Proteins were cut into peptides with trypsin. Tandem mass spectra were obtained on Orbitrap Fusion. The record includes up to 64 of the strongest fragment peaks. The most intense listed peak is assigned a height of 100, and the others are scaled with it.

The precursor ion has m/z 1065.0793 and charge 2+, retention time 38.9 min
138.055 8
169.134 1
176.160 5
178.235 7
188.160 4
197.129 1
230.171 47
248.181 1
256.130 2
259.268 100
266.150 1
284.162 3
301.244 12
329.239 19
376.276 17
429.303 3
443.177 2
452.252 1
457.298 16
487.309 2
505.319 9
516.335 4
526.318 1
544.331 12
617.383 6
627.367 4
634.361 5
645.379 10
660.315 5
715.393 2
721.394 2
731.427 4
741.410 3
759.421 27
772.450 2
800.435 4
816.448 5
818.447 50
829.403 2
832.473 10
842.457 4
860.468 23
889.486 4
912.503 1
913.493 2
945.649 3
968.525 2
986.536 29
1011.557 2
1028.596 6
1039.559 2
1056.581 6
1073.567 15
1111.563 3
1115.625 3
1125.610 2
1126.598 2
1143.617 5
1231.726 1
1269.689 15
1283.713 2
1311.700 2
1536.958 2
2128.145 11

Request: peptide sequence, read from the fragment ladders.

The 2+ precursor at m/z 1065.0793 corresponds to a neutral mass of 2128.144 Da.

Beginning at water plus a proton (19.018), read the y ions from the C-terminus:
y1 376.276: +357.258 = K(+229.16)
y2 505.319: +129.043 = E
y3 634.361: +129.042 = E
y4 721.394: +87.033 = S
y5 818.447: +97.053 = P
y6 889.486: +71.039 = A
y7 986.536: +97.050 = P
y8 1073.567: +87.031 = S
y10 1269.689: +196.122 = a gap (could be P + V, in either order)
What remains between the final y ion and the whole peptide (MH+)? 859.46 = an unresolved gap

Stepping through the b ions from the N-terminus, beginning from a proton (1.007):
b1 329.239: +328.232 = V with the terminal +229.16
b2 457.298: +128.059 = Q
b3 544.331: +87.033 = S
b4 645.379: +101.048 = T
b5 759.421: +114.042 = N
b6 860.468: +101.047 = T
b8 1056.581: +196.113 = a gap (could be P + V, in either order)
b9 1143.617: +87.036 = S

Sequence with mass gaps: [TMT6plex]-VQSTNT<196.113>SPAPSEEK[TMT6plex].

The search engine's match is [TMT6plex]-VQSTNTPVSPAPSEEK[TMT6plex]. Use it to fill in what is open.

196.113: PV, 196.121 by calculation
Whole peptide: calculated 2128.142 Da, measured 2128.144.

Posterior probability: 99%
Fragment matches: 376.276 [y1]; 505.319 [y2]; 634.361 [y3]; 721.394 [y4]; 818.447 [y5]; 889.486 [y6]; 986.536 [y7]; 1073.567 [y8]; 1269.689 [y10]; 329.239 [b1]; 457.298 [b2]; 544.331 [b3]; 645.379 [b4]; 759.421 [b5]; 860.468 [b6]; 1056.581 [b8]; 1143.617 [b9]; 487.309 [y2-H2O]; 800.435 [y5-H2O]; 968.525 [y7-H2O]; 526.318 [b3-H2O]; 627.367 [b4-H2O]; 741.410 [b5-H2O]; 842.457 [b6-H2O]; 1039.559 [b8-NH3]; 1125.610 [b9-H2O]; 1126.598 [b9-NH3]; 301.244 [a1]; 429.303 [a2]; 516.335 [a3]; 617.383 [a4]; 731.427 [a5]; 832.473 [a6]; 1028.596 [a8]; 1115.625 [a9]; 169.134 [int. PV-CO]; 197.129 [int. PV]; 256.130 [int. SPA]; 266.150 [int. PAP]; 284.162 [int. PVS]; 443.177 [int. PSEE]; 452.252 [int. PVSPA]; 230.171 [whole tag]